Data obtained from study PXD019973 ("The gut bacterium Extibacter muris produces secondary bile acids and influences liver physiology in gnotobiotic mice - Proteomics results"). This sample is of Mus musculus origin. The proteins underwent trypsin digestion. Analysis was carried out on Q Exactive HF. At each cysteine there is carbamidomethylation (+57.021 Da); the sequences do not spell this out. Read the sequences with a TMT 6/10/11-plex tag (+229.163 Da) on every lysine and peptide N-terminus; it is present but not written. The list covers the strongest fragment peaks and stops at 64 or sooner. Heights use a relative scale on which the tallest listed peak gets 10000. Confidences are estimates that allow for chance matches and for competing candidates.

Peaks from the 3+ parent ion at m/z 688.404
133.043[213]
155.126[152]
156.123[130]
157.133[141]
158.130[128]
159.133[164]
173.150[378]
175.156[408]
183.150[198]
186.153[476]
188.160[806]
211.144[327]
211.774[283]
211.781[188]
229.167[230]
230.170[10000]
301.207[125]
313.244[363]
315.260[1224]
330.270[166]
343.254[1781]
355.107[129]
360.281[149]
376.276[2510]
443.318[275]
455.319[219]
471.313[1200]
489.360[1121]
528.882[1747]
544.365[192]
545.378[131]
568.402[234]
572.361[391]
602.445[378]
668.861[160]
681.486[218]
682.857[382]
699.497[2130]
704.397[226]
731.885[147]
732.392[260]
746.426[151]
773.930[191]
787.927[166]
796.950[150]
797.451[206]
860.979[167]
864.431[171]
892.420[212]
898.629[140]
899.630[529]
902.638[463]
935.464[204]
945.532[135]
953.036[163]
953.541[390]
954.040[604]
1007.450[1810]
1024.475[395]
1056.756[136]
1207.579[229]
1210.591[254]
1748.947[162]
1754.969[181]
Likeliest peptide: LQTCCDKPLLK 0.99
Matched intensity: 76% | Protein: Albumin (Alb, P07724) | Protein positions: 299-309 | Species: Mus musculus | Observed mass: 2062.190 Da | Order not fixed by the main ion series: none
Fragment annotation: 133.043 immonium C(cam); 183.150 internal PL-CO; 211.144 internal PL; 230.170 cleaved tag; 315.260 a1; 343.254 b1; 376.276 y1; 443.318 a2; 455.319 internal KP; 471.313 b2; 489.360 y2; 528.882 y5++; 544.365 a3; 568.402 internal KPL; 572.361 b3; 602.445 y3; 681.486 y4-H2O; 682.857 b7++; 699.497 y4; 704.397 a4; 732.392 b4; 746.426 y8++; 787.927 b9++; 796.950 y9++; 797.451 y9++ M+1; 860.979 y10++; 864.431 a5; 892.420 b5; 1007.450 b6; 1056.756 y5